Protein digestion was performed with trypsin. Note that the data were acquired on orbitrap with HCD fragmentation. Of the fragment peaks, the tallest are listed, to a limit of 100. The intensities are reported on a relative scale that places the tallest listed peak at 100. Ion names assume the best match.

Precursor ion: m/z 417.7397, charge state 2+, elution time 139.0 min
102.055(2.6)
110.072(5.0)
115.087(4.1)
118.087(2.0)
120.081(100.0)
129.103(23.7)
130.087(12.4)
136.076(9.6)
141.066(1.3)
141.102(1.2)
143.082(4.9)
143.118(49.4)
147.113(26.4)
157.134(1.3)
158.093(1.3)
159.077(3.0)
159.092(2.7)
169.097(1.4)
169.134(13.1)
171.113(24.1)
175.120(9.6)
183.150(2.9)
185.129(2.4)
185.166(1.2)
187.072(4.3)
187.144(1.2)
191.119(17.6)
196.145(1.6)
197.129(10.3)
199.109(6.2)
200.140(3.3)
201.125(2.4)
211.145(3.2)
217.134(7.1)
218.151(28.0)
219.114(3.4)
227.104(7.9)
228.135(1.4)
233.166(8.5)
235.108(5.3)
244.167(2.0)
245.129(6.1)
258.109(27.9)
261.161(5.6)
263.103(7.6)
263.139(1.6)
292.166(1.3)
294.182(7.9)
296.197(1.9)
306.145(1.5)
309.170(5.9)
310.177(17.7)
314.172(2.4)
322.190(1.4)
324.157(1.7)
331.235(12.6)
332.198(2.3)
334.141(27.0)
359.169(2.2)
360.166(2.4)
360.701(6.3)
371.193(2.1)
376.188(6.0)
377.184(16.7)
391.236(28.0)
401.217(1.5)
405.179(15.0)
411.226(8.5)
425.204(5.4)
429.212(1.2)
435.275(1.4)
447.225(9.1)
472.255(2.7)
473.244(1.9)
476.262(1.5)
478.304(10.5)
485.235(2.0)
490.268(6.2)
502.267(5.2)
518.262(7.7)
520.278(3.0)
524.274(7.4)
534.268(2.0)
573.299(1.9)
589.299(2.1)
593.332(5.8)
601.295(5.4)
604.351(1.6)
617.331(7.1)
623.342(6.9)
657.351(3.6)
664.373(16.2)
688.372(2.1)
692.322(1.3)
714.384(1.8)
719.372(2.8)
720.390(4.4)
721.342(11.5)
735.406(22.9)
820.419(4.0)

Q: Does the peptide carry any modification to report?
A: No modifications to list.

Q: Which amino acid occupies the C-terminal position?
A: Residue: lysine (K).

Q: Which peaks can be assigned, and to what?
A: y1 +K at 147.113; y2 +A at 218.151; y3 +L at 331.235; y4 +F at 478.304; y5 +D at 593.332; y6 +A at 664.373; y7 +A at 735.406; b2 +VA at 171.113; b6 at 617.331; b7 +A at 688.372; y1-H2O at 129.103; y1-NH3 at 130.087; y2-H2O at 200.140; y2-NH3 at 201.125; a2 at 143.118; int. AAD at 258.109; int. FLA at 332.198; int. ADF at 334.141; int. DFL at 376.188; int. AADF at 405.179; int. ADFL at 447.225; imm F at 120.081

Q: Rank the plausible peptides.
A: VAADFLAK
Confidence in the match: near certain

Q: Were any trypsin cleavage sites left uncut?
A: Missed cleavages: none.

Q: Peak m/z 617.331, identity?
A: The peak at m/z 617.331 comes from b6, that is, the first 6 residues (VAADFL), charge 1+.